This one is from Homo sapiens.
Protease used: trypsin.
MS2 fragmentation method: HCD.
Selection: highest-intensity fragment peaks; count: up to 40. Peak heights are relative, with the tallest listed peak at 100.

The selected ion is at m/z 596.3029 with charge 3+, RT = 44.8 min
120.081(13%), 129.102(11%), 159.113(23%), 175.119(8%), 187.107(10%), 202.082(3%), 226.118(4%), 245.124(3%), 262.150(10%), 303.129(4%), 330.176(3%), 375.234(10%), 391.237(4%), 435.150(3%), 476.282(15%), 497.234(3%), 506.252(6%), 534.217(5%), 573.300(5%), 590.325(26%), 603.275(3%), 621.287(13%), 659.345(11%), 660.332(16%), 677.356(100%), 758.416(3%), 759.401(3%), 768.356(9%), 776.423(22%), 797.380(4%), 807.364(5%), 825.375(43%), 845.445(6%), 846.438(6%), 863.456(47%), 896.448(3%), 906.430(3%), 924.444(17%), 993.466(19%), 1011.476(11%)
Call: KYVDDFGVSVSNTISR
Est. probability: 0.99
Molecular formula: C78H123N21O27 | Share of listed intensity explained: 95% | Bond coverage: 12 of 15 | Observed mass: 1785.887 Da
Matched peaks: imm(F) = 120.08, int(VS-CO) = 159.11, y1+ = 175.12, int(VS) = 187.11, int(SN) = 202.08, y2-NH3+ = 245.12, y2+ = 262.15, int(SNT) = 303.13, y6-H2O++ = 330.18, y3+ = 375.23, b3+ = 391.24, int(DDFG) = 435.15, y4+ = 476.28, b9-H2O++ = 497.23, y5-NH3+ = 573.30, y5+ = 590.33, b5-H2O+ = 603.28, b5+ = 621.29, y6-H2O+ = 659.35, y6-NH3+ = 660.33, y6+ = 677.36, y7-H2O+ = 758.42, y7-NH3+ = 759.40, b6+ = 768.36, y7+ = 776.42, a7+ = 797.38, b7-H2O+ = 807.36, b7+ = 825.38, y8-H2O+ = 845.45, y8-NH3+ = 846.44, y8+ = 863.46, a8+ = 896.45, b8-H2O+ = 906.43, b8+ = 924.44, b9-H2O+ = 993.47, b9+ = 1011.48